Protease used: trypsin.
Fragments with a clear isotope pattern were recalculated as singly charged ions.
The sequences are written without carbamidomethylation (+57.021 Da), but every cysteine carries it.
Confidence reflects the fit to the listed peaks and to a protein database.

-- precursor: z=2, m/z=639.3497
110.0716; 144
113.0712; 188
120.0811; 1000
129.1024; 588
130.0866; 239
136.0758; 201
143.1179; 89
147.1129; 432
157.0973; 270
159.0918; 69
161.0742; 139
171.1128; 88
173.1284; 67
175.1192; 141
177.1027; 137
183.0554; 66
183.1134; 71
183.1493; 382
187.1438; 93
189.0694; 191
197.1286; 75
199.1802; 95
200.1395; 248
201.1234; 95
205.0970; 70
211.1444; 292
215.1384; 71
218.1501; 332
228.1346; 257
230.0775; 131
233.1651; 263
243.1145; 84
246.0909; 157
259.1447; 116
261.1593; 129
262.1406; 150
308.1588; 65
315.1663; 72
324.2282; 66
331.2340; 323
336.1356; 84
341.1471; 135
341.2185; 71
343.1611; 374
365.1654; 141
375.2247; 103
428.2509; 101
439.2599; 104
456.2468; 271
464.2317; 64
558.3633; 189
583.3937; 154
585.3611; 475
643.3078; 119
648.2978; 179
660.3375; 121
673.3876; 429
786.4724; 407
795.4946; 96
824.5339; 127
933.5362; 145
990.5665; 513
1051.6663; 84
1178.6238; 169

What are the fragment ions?
147.11 y1 +K
218.15 y2 +A
331.23 y3 +I
558.36 y5 +NI
673.39 y6 +D
786.47 y7 +I
933.54 y8 +F
990.57 y9 +G
1178.62 y11 +GM
157.10 b2 +VG
130.09 y1-NH3
200.14 y2-H2O
201.12 y2-NH3
129.10 a2
161.07 int. GM-CO
177.10 int. GF-CO
189.07 int. GM
205.10 int. GF
228.13 int. NI
230.08 int. DN
233.17 int. FI-CO
246.09 int. GMG
261.16 int. FI
336.14 int. MGF
341.22 int. NII
343.16 int. IDN
456.25 int. IDNI
120.08 Imm-F

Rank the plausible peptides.
VGMGFIDNIIAK
Conf.: 0.99

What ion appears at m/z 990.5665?
m/z: 990.5665 | Ion: y9 | Description: the last 9 residues (GFIDNIIAK), charge 1+

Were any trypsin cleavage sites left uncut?
No missed sites.